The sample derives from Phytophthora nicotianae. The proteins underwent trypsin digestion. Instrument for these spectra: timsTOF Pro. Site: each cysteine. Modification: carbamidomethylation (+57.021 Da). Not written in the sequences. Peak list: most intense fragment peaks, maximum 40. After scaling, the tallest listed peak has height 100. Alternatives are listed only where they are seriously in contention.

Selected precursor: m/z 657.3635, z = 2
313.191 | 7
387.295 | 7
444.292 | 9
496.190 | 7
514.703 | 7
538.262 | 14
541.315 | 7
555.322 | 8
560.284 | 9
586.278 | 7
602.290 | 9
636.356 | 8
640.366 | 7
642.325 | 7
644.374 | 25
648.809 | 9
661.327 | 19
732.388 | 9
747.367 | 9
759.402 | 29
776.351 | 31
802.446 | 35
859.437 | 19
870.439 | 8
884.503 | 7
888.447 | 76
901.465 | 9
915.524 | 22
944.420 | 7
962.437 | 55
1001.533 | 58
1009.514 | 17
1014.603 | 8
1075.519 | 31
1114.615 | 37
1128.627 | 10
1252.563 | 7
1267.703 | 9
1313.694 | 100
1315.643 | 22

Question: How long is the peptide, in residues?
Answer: Residue count: 12.

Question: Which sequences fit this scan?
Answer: AQIIEN(deam)AEGLVR, high, 99%

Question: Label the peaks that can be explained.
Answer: [(888.447, "y8"), (1001.533, "y9"), (1114.615, "y10"), (759.402, "y7"), (644.374, "y6"), (444.292, "y4"), (555.322, "b5"), (870.439, "y8-H2O"), (313.191, "b3")]

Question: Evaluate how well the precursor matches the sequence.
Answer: The calculated value is m/z 657.3566, and the resulting error is +10.5 ppm.

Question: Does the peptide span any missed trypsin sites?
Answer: No missed sites.

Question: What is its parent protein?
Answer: Radial spoke head protein 9 homolog (AM588_10004627, A0A0W8D4I3), residues 202 to 213 (other genes whose proteins hold it: 3).

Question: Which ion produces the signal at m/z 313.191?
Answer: The identity of the m/z 313.191 peak is b3: the first 3 residues (AQI), charge 1+.